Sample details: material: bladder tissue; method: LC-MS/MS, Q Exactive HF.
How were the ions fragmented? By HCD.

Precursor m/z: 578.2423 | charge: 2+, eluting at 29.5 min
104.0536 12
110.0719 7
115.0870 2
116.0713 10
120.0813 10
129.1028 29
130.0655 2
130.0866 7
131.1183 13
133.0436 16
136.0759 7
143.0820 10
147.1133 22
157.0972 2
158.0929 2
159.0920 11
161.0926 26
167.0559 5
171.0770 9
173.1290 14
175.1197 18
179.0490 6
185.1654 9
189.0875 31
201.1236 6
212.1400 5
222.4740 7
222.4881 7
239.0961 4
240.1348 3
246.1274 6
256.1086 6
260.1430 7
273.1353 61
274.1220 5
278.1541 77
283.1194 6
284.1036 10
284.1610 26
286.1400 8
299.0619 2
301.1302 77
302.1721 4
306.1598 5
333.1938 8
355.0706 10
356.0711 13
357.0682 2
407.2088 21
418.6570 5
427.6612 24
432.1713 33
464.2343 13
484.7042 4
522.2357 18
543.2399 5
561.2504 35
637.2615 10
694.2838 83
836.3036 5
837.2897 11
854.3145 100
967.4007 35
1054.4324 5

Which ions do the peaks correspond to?
y1 +R at 175.1197, y2 +M at 306.1598, y3 +T at 407.2088, y4 +D at 522.2357, y5 +D at 637.2615, y6 +G at 694.2838, y7 +C[Carbamidomethyl] at 854.3145, y7++ at 427.6612, y8 +L at 967.4007, y9 +S at 1054.4324, b2 +TS at 189.0875, b3 +L at 302.1721, y1-NH3 at 158.0929, y7-H2O at 836.3036, y7-NH3 at 837.2897, y7-H2O++ at 418.6570, b2-H2O at 171.0770, b3-H2O at 284.1610, a2 at 161.0926, internal-SL-CO at 173.1290, internal-SL at 201.1236, internal-LC[Carbamidomethyl]-CO at 246.1274, internal-LC[Carbamidomethyl] at 274.1220, Imm-M at 104.0536, Imm-C(cam) at 133.0436

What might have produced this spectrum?
TSLC[Carbamidomethyl]GDDTMR (99%)

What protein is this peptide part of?
Inositol-tetrakisphosphate 1-kinase (ITPK1, Q13572), residues 134 to 143.

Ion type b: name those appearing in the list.
b2 and b3.

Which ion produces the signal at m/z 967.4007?
Peak at m/z 967.4007, assigned y8: the last 8 residues (LCGDDTMR), charge 1+.

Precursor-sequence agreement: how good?
The calculated m/z is 578.2421, so the error is +0.4 ppm.